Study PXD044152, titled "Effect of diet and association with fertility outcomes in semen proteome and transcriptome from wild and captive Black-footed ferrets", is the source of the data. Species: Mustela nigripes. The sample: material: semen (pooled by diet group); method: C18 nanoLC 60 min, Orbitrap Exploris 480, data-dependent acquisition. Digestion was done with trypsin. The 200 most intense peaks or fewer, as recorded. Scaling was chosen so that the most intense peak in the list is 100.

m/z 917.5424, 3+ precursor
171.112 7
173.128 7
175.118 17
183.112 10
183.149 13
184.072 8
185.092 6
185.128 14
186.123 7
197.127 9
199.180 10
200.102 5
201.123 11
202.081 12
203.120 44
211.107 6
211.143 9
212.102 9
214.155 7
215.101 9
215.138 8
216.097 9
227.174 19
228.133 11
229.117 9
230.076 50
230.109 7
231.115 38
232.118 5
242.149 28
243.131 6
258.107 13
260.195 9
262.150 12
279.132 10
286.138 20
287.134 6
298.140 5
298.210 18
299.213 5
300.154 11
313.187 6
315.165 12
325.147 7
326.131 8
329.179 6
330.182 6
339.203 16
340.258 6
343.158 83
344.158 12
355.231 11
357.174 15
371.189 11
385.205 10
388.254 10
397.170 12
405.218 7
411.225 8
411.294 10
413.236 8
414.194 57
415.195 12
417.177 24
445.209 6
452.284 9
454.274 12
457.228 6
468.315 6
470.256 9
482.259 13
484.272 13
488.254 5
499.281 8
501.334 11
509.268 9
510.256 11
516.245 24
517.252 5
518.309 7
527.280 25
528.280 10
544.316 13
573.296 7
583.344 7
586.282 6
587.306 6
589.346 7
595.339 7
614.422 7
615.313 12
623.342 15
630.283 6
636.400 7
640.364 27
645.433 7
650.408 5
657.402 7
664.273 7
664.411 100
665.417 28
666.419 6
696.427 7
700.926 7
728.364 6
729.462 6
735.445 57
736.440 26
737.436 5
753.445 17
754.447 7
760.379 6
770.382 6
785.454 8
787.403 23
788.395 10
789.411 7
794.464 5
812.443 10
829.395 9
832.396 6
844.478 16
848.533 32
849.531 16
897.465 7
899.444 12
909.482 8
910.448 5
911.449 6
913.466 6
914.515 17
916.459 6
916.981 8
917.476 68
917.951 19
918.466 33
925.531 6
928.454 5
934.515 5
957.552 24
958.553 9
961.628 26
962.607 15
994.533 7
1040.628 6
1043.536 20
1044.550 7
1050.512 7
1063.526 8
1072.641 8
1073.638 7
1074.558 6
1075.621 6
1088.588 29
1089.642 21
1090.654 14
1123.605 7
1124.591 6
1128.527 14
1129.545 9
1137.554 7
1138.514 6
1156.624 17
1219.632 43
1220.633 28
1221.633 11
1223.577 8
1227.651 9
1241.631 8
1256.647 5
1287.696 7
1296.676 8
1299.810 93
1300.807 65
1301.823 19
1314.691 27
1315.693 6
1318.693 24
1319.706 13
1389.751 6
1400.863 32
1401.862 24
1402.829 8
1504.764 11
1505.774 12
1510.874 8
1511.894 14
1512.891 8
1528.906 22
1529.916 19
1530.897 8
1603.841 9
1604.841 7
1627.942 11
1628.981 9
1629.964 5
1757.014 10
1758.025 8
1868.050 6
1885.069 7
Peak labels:
ion	m/z
y2 +LK	260.195
y4 +GH	454.274
y6 +PL	664.411
y7 +A	735.445
y8 +L	848.533
y9 +L	961.628
y12 +PIQ	1299.810
y12²⁺	650.408
y13 +T	1400.863
y13²⁺	700.926
y14 +Q	1528.906
y16 +EV	1757.014
y17 +Q	1885.069
b2 +ND	230.076
b3 +L	343.158
b4 +A	414.194
b5 +L	527.280
b6 +L	640.364
b7 +L	753.445
y10-NH3	1072.641
y14-NH3	1511.894
y17-NH3	1868.050
b3-H2O	325.147
b3-NH3	326.131
b4-NH3	397.170
b5-H2O	509.268
b5-NH3	510.256
b6-NH3	623.342
a2	202.081
a3	315.165
a5	499.281
int(LG)	171.112
int(PI-CO)	183.149
int(LA)	185.128
int(LL-CO)	199.180
int(DL-CO)	201.123
int(PI)	211.143
int(LQ-CO)	214.155
int(LL)	227.174
int(VQ)	228.133
int(DL)	229.117
int(LQ)	242.149
int(QE)	258.107
int(LAL)	298.210
int(DLA)	300.154
int(VQT)	329.179
int(PIQ)	339.203
int(LLL)	340.258
int(LLQ)	355.231
int(QEV)	357.174
int(LQE)	371.189
int(LALL)	411.294
int(DLAL)	413.236
int(PIQL)	452.284
int(LLLQ)	468.315
int(LQEV)	470.256
int(LLQE)	484.272
int(PLGHL)	518.309
int(PIQLLA)	636.400
int(LAL) isotope	299.213
b3 isotope	344.158
b4 isotope	415.195
b5 isotope	528.280
y6 isotope	665.417
y6 2nd isotope	666.419
b7 isotope	754.447
y8 isotope	849.531
y10-NH3 isotope	1073.638
y12 isotope	1300.807
y13 isotope	1401.862
y14-NH3 isotope	1512.891
y14 isotope	1529.916
y16 isotope	1758.025
Call: NDLALLLLQEVQTPIQLLAPLGHLK, probability 99%
Modifications: none | Molecular formula: C127H216N32O35 | Mass error: -1.9 ppm | Matched intensity: 48% | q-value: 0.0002 | From protein: Polyserase-2-like (LOC123393969, A0A8U0SJC7) | Measured neutral mass: 2749.605 Da | Stretches of unproven order: N1-D2, E10-V11, P14-Q16, P20-L21, G22-H23, L24-K25